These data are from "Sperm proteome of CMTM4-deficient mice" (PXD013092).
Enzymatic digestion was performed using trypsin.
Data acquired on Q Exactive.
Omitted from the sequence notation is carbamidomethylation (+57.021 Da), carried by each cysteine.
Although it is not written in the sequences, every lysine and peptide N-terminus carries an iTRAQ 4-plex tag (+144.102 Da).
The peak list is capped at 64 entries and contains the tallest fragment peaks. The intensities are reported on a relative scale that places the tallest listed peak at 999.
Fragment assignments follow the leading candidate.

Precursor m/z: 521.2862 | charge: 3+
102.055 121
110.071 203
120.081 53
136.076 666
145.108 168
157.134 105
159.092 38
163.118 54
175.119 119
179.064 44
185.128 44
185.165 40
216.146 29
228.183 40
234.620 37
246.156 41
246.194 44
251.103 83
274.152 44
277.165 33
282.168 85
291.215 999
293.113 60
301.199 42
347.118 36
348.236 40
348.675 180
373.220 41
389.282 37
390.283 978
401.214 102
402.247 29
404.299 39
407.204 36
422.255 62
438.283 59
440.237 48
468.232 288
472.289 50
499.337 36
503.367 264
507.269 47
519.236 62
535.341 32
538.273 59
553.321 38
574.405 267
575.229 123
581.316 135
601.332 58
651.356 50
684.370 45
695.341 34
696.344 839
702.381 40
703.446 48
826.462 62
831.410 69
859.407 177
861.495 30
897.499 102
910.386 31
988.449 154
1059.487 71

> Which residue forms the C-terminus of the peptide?
Residue: lysine (K).

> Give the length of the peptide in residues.
11 residues.

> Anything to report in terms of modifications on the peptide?
No reportable modification.

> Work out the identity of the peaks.
291.215 = y1, 390.283 = y2, 503.367 = y3, 574.405 = y4, 703.446 = y5, 282.168 = b1, 468.232 = b3, 234.620 = b3++, 581.316 = b4, 696.344 = b5, 348.675 = b5++, 859.407 = b6, 988.449 = b7, 1059.487 = b8, 440.237 = a3, 553.321 = a4, 831.410 = a6, 157.134 = int(AI-CO), 185.128 = int(AI), 293.113 = int(YE), 102.055 = immonium E, 110.071 = immonium H, 136.076 = immonium Y, 145.108 = tag ion

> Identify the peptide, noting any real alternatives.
{"HGEIDYEAIVK": 0.99}